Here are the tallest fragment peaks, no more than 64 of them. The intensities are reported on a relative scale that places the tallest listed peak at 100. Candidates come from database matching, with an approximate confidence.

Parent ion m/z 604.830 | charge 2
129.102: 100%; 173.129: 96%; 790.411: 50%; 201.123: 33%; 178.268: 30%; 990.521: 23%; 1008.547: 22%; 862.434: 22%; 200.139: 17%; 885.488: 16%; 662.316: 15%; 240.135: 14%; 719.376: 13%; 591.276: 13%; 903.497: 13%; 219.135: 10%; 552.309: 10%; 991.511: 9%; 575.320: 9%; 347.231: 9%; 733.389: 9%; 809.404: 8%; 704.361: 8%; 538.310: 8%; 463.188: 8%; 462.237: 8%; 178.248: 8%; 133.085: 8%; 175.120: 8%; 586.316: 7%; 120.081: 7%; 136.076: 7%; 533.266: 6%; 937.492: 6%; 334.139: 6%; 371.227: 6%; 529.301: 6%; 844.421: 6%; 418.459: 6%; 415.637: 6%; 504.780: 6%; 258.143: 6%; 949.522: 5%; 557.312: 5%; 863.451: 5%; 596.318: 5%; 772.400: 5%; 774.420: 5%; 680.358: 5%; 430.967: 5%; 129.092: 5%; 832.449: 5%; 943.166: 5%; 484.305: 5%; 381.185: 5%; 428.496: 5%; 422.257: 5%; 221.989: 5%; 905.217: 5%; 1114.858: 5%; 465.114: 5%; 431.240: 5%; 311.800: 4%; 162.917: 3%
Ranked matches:
* SIAKEGFEKIS 0.99
Elemental formula: C54H89N13O18
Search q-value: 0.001
Protein match: 60 kDa heat shock protein, mitochondrial (HSPD1, P10809)
Measured neutral mass: 1207.645 Da
Order not shown by the fragments: S1-I2
Fragment annotation: 219.135 y2 +IS, 347.231 y3 +K, 680.358 y6 +GFE, 809.404 y7 +E, 937.492 y8 +K, 1008.547 y9 +A, 504.780 y9²⁺, 201.123 b2 +SI, 529.301 b5 +AKE, 586.316 b6 +G, 733.389 b7 +F, 862.434 b8 +E, 990.521 b9 +K, 552.309 b10²⁺ +I, 991.511 y9-NH3, 844.421 b8-H2O, 173.129 a2, 596.318 parent-NH3²⁺, 334.139 internal-EGF, 371.227 internal-EKI, 462.237 internal-KEGF, 120.081 F immonium

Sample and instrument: The sample was taken from Homo sapiens. Sample conditions: clinical group: acute myeloid leukemia; extract: HLA-bound peptides (immunoprecipitation). The peptides went into the measurement without being digested by a protease. Fragmentation technique: HCD.